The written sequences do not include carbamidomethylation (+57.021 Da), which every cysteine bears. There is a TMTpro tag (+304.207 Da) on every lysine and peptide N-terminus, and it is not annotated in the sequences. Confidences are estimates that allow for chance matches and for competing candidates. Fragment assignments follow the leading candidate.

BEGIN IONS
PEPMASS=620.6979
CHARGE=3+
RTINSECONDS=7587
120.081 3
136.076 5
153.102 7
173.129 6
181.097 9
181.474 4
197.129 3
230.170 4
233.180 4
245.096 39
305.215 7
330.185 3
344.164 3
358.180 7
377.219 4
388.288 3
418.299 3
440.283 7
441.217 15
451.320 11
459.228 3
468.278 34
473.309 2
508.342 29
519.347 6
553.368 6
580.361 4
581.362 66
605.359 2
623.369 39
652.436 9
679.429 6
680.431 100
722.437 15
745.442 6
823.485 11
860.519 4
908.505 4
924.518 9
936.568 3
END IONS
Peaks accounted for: imm Y (136.076); int. VP (197.129); int. PM[Oxidation] (245.096); intact tag (305.215); int. VPM[Oxidation] (344.164); int. PM[Oxidation]I (358.180); a1 (440.283); y1 (451.320); int. PM[Oxidation]IT (459.228); b1 (468.278); y2 (508.342); a2 (553.368); b2 (581.362); y3-H2O (605.359); y3 (623.369); a3 (652.436); b3 (680.431); y4 (722.437); y5 (823.485); b5-CH4SO (860.519); b5 (924.518); y6 (936.568)
Call: YIVPM[Oxidation]ITVDGK
Estimated confidence: 60%
Close rivals: YIVPM[Oxidation]LTVDGK [40%]

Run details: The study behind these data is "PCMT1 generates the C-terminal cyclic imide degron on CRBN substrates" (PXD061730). The study's record names Homo sapiens and Mus musculus. Sample conditions: run type: fraction series; material: hippocampus; tmt channels: wild type and Crbn knockout mice (4 each); fraction: 4. Digestion protease: trypsin. Instrument: Orbitrap Eclipse, HCD.